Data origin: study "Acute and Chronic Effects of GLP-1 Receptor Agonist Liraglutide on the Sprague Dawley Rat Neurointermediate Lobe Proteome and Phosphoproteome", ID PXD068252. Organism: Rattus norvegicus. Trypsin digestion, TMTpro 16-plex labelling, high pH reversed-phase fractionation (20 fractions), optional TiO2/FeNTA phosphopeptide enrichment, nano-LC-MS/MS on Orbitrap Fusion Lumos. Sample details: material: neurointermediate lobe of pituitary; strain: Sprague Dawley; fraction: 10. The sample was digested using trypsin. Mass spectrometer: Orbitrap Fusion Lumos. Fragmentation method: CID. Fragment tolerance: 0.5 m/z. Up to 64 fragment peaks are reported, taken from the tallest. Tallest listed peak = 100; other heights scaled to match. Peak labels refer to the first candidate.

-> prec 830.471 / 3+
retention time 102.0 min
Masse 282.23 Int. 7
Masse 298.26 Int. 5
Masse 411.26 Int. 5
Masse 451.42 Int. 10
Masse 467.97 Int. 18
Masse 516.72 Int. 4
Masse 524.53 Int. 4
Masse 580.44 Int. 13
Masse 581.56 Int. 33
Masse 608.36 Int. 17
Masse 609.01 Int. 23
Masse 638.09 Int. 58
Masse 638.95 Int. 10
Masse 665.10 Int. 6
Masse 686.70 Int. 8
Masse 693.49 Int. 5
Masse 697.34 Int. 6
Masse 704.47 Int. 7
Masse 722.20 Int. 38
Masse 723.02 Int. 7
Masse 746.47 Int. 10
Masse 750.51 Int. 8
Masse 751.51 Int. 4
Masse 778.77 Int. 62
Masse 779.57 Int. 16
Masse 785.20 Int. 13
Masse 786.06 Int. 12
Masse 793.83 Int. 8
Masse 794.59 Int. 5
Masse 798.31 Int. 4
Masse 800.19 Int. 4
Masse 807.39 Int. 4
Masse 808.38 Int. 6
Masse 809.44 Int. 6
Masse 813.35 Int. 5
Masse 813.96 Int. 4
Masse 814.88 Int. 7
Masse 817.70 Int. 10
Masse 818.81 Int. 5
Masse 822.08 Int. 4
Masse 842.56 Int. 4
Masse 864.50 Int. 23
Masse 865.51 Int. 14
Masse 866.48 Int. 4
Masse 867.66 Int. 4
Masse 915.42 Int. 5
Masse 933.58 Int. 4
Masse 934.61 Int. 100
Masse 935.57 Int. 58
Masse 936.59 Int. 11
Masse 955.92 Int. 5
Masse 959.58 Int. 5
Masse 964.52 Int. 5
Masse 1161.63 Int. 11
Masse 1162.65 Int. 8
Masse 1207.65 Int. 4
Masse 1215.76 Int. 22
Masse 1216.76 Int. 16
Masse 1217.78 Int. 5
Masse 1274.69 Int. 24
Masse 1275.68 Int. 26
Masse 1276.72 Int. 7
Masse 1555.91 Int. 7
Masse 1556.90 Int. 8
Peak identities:
ion	m/z
y1	451.42
y6²⁺	467.97
y7²⁺	524.53
y2	580.44
b8²⁺	581.56
y9²⁺	608.36
b9²⁺	638.09
y10²⁺	665.10
y3	693.49
b4	704.47
b11²⁺	722.20
y4	750.51
y4 isotope	751.51
b12²⁺	778.77
b5	864.50
b5 isotope	865.51
a6	933.58
y6	934.61
y6 isotope	935.57
b8	1161.63
b8 isotope	1162.65
y9	1215.76
y9 isotope	1216.76
b9	1274.69
b12	1555.91
b12 isotope	1556.90
Interpretation: (+304.21)-QSLAC(+57.02)PAELPALPSGLEK(+304.21) (high)
Mods: a TMTpro tag on the N-terminus, carbamidomethylation on C5 and a TMTpro tag on K18
Theoretical neutral mass: 2488.3856 Da
Matched intensity: 67%
Observed mass: 2488.391 Da
Residues whose order the peaks leave open: Q1-A4, P6-E8, P10-A11, P13-S14